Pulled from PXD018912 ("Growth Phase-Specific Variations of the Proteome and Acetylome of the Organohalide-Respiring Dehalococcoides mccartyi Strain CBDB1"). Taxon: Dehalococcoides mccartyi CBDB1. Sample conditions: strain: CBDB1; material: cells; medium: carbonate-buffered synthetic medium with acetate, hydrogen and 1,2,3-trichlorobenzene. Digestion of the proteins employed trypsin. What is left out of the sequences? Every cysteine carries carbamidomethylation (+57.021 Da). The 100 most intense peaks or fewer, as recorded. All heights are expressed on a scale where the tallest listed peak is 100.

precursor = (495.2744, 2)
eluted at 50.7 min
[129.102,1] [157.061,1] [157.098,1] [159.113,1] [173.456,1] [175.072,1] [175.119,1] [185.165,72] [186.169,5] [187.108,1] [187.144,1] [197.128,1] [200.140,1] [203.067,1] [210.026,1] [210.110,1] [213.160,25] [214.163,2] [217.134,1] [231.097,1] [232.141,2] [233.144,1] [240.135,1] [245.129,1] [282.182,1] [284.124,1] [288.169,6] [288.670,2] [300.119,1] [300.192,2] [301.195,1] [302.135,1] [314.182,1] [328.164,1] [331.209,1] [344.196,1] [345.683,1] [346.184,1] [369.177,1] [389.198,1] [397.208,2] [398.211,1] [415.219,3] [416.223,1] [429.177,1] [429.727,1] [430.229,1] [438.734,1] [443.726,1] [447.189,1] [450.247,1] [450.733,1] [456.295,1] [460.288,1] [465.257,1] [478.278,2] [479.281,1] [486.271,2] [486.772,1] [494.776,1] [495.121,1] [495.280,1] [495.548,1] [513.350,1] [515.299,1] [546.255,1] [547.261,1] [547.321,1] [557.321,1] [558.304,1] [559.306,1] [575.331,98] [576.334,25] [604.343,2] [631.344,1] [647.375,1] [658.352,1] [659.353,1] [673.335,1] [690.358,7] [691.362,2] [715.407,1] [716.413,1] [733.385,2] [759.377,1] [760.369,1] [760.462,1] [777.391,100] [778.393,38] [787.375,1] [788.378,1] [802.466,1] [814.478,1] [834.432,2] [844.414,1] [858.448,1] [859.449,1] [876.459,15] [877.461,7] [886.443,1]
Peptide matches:
#1 IVSDPFVGR: confident
Chemical formula: C45H72N12O13
Monoisotopic mass: 988.5342 Da
Precursor mass error: +0.1 ppm
Share of listed intensity explained: 95%
Backbone bonds with an ion: 8 of 8
Protein's organism: Dehalococcoides mccartyi
Observed mass: 988.534 Da
Order not fixed by the main ion series: none
Fragment ions:
- 777.391: y7
- 575.331: y5
- 185.165: a2
- 778.393: y7 isotope
- 576.334: y5 isotope
- 213.160: b2
- 876.459: y8
- 690.358: y6
- 877.461: y8 isotope
- 288.169: y5 2+
- 186.169: a2 isotope
- 415.219: b4
- 691.362: y6 isotope
- 300.192: b3
- 478.278: y4
- 232.141: y2
- 214.163: b2 isotope
- 486.271: precursor-H2O 2+
- 288.670: y5 2+ isotope
- 397.208: b4-H2O
- 558.304: y5-NH3
- 331.209: y3
- 175.119: y1
- 187.108: internal-VS
- 302.135: internal-VSD
- 486.772: precursor-H2O 2+ isotope
- 759.377: y7-H2O
- 245.129: internal-PF
- 429.727: y8-H2O 2+
- 858.448: y8-H2O
- 760.369: y7-NH3
- 430.229: y8-H2O 2+ isotope
- 344.196: internal-PFV
- 284.124: internal-VSD-H2O
- 203.067: internal-SD
- 447.189: internal-SDPF
- 416.223: b4 isotope
- 479.281: y4 isotope
- 314.182: y3-NH3
- 159.113: internal-VS-CO
- 345.683: y6 2+
- 217.134: internal-PF-CO
- 859.449: y8-H2O isotope
- 559.306: y5-NH3 isotope
- 175.072: internal-SD-CO
- 129.102: internal-VG-CO
- 157.098: internal-VG
- 438.734: y8 2+
- 398.211: b4-H2O isotope
- 300.119: internal-SDP
- 282.182: b3-H2O
- 673.335: y6-NH3
- 301.195: b3 isotope
- 346.184: y6 2+ isotope
- 389.198: y7 2+
- 233.144: y2 isotope